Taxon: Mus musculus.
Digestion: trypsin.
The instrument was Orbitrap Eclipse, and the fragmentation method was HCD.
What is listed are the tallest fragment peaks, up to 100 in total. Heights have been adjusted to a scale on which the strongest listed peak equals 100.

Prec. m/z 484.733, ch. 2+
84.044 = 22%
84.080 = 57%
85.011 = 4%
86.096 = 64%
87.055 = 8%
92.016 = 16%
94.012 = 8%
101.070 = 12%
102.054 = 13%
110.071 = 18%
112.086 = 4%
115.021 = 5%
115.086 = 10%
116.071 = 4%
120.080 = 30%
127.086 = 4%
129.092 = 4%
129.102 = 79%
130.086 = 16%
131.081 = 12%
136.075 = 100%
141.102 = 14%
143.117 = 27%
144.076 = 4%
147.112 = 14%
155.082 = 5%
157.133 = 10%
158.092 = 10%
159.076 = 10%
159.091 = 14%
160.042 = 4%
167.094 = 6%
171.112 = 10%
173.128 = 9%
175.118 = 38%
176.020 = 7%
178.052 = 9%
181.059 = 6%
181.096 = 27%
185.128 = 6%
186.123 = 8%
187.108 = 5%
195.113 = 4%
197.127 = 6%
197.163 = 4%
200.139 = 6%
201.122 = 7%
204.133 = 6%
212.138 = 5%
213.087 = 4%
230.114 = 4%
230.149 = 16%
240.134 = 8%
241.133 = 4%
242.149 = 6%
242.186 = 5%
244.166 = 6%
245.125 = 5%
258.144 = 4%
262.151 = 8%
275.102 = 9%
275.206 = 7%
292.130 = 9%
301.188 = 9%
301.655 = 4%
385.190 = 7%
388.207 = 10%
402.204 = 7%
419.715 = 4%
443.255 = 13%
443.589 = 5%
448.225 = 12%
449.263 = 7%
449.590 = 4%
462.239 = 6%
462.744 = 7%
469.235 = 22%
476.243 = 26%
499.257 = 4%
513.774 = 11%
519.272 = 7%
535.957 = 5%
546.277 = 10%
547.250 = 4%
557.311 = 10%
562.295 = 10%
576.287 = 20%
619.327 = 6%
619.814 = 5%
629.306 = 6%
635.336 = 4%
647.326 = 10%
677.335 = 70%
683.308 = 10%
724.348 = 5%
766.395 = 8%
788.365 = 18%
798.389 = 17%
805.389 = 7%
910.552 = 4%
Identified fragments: {"y1 +R": 175.12, "y2 +S": 262.15, "y3 +W": 448.23, "y4 +A": 519.27, "y5 +G": 576.29, "y6 +T": 677.34, "y7 +Q": 805.39, "b2 +YQ": 292.13, "y1-NH3": 158.09, "y2-NH3": 245.13, "y7-NH3": 788.37, "b2-NH3": 275.10, "int(TGA)": 230.11, "immonium Q-NH3": 84.04, "immonium Q": 101.07, "immonium R-NH3": 112.09, "immonium Y": 136.08, "immonium W": 159.09}
Shortlist:
#1 YQTGAWSR [very high, 99%]
Modifications: none; Elemental formula: C43H61N13O13; Theoretical neutral mass: 967.4512 Da; Share of listed intensity explained: 29%; Source protein: Inactive tyrosine-protein kinase PRAG1 (Prag1, Q571I4); Precursor neutral mass: 967.451 Da